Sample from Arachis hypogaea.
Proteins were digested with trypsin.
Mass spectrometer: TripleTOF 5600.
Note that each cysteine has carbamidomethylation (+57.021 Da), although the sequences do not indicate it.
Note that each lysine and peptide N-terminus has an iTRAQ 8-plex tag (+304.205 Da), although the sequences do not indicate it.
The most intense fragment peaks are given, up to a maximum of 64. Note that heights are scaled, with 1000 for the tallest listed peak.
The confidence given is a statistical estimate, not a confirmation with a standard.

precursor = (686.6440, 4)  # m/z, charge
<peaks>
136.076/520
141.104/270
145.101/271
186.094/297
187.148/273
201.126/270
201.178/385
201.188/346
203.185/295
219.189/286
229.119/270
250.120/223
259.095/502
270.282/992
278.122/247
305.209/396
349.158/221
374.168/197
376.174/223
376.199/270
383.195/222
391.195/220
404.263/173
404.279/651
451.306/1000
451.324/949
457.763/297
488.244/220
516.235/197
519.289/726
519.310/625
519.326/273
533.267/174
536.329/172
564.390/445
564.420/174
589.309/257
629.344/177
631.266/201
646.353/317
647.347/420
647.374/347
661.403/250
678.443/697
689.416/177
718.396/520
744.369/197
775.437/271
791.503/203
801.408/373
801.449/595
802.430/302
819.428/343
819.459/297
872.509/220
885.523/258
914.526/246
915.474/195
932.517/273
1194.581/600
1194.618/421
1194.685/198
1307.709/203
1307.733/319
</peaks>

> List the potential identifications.
VDQATLFDLILAANYLNIK
Conf.: 0.99

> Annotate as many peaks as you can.
ion	m/z
Y immonium	136.08
intact tag	305.21
internal NYL	391.20
b1	404.28
y1	451.32
b2	519.31
b3-H2O	629.34
b3	647.37
y3	678.44
b4	718.40
b5-H2O	801.45
b5-NH3	802.43
b5	819.46
b6-H2O	914.53
b6	932.52
b8	1194.62
b9	1307.71

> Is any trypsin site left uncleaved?
Missed cleavages: none.